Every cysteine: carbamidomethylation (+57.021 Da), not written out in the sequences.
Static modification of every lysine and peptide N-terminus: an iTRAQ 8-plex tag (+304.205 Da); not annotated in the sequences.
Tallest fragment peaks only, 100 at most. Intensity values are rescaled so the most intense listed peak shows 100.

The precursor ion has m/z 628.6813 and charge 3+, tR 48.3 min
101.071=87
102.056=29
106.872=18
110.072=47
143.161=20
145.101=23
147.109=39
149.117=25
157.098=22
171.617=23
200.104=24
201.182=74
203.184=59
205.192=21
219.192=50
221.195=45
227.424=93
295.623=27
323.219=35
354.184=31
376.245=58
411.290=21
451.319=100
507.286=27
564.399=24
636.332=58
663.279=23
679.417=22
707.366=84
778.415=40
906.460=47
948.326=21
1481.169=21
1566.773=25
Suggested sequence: AMEAAQLADDLK (99%)
Elemental formula: C67[13C]14H138N20[15N]2O26S; Monoisotopic mass: 1883.0284 Da; Backbone bonds with an ion: 9 of 11; Observed mass: 1883.022 Da; Order taken from the database: L7-D9
Fragment assignments: Imm-Q 101.071; Imm-E 102.056; b1 376.245; y1 451.319; b2 507.286; y2 564.399; b3 636.332; y3 679.417; b4 707.366; b5 778.415; b6 906.460

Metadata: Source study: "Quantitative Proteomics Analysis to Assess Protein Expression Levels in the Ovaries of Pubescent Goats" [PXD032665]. The sample was taken from Capra hircus. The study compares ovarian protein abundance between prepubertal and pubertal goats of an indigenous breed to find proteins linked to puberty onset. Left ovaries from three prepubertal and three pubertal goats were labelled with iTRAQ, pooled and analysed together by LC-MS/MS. Digested with trypsin. MS used: Q Exactive HF.